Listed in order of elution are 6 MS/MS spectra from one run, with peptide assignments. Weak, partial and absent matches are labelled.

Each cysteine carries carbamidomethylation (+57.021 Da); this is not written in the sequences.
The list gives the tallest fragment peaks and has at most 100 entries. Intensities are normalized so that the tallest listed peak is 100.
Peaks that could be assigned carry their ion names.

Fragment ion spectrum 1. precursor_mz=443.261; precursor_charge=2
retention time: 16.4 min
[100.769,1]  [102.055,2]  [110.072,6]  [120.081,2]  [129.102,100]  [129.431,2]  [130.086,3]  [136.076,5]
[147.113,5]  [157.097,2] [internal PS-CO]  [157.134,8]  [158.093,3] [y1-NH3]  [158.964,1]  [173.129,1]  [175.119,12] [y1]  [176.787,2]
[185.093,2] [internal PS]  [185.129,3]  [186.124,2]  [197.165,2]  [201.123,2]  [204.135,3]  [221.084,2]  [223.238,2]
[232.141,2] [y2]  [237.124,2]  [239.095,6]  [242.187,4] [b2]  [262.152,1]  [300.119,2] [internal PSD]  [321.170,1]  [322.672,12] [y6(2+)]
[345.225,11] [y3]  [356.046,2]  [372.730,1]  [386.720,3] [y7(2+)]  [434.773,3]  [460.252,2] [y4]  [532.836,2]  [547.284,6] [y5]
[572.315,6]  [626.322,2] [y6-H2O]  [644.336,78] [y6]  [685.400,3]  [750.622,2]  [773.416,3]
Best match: IKPSDLGR (99%)
Chemical formula: C38H68N12O12 | Monoisotopic mass: 884.5080 Da | Species: Mycobacterium tuberculosis | Neutral mass: 884.507 Da

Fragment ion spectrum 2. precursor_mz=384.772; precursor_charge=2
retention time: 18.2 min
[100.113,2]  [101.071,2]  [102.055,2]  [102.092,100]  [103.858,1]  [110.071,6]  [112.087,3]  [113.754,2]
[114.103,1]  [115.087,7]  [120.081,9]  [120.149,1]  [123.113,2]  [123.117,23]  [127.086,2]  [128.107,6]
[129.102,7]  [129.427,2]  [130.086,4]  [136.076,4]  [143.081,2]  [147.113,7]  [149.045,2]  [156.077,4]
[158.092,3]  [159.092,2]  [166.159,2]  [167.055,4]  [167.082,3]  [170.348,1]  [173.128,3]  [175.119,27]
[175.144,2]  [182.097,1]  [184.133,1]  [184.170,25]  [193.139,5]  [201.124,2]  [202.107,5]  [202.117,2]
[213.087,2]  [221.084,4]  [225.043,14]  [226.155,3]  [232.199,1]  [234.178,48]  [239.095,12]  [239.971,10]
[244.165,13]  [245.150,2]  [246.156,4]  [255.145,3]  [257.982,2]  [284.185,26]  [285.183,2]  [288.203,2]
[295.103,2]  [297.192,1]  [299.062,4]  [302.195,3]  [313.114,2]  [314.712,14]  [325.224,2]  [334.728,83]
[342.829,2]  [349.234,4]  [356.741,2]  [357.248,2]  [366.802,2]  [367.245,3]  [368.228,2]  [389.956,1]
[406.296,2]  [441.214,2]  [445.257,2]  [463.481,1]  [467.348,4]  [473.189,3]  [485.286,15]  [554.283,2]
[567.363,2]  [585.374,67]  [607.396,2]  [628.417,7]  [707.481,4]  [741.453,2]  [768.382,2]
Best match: no confident match
Neutral mass: 767.529 Da

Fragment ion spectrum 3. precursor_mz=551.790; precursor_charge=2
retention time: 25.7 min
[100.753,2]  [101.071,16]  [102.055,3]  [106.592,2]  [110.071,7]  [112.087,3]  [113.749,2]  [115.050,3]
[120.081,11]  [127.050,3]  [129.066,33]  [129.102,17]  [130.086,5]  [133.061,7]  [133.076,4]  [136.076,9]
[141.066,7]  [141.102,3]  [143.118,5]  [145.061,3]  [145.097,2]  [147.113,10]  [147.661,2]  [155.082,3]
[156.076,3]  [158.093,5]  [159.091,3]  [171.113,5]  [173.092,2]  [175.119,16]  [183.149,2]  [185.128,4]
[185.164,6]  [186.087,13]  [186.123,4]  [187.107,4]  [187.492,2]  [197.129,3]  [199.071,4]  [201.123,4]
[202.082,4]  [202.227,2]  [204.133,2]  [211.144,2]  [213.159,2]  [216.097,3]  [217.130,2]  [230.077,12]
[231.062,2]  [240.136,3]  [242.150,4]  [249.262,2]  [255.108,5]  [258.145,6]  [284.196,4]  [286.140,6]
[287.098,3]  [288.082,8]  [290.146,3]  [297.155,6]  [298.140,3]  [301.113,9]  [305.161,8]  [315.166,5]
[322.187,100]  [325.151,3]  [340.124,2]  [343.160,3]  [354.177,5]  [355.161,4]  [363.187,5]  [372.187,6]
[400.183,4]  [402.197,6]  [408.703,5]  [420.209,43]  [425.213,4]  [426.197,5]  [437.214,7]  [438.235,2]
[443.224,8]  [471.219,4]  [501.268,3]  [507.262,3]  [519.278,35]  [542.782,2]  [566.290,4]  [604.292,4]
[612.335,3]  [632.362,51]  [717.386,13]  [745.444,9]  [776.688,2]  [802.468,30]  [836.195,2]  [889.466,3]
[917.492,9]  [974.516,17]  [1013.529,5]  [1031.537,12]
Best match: not identified
Neutral mass: 1101.565 Da

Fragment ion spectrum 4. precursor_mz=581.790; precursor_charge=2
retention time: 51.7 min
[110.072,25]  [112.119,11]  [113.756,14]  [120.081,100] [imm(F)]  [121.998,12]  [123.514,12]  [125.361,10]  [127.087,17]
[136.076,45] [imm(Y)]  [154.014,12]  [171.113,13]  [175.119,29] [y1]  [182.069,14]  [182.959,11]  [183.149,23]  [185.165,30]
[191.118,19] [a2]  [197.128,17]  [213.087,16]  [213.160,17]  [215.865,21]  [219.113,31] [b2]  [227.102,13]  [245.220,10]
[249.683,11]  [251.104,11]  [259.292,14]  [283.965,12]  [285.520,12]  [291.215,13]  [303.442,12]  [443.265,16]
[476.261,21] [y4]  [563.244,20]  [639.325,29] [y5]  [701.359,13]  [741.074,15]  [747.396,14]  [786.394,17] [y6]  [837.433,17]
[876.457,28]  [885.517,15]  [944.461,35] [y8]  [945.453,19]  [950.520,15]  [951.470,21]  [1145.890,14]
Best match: FASAFYGPFR (80%)
Neutral mass: 1161.565 Da

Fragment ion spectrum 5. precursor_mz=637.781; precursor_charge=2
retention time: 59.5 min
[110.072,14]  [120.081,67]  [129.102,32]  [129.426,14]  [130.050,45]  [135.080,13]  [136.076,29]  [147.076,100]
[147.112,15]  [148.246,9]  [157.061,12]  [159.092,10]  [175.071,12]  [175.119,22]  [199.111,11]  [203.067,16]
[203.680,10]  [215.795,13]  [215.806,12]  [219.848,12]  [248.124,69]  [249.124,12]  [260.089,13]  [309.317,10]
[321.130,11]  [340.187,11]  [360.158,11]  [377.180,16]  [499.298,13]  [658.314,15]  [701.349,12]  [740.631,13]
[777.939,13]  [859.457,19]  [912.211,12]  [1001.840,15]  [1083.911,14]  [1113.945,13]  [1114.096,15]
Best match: no reliable match
Neutral mass: 1273.547 Da

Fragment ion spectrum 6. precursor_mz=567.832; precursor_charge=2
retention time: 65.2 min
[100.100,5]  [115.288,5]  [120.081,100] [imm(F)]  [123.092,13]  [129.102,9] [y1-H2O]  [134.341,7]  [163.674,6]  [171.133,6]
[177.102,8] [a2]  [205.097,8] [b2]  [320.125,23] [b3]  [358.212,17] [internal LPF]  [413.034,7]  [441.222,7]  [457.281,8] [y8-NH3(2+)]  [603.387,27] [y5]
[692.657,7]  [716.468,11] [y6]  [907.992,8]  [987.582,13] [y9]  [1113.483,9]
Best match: FGDVLPFLVK (95%)
Chemical formula: C57H87N11O13 | Monoisotopic mass: 1133.6485 Da | Species: Mycobacterium tuberculosis | Neutral mass: 1133.649 Da

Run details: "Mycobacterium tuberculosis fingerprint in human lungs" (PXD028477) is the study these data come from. The study covers Homo sapiens and Mycobacterium tuberculosis H37Rv. Proof-of-concept study testing whether pulmonary tuberculosis can be diagnosed from exhaled breath condensate (EBC) by detecting Mycobacterium tuberculosis lipids, lipoarabinomannan and proteins. Label-free proteomics compared individual EBCs from smear-positive adult TB patients and culture- or smear-positive children with healthy adults, healthy children and adults with bacterial pneumonia, and followed some children during anti-TB treatment. Sample conditions: material: exhaled breath condensate; extract: total protein, trypsin digest. The enzyme used for digestion was trypsin. These spectra were measured on Q Exactive HF-X.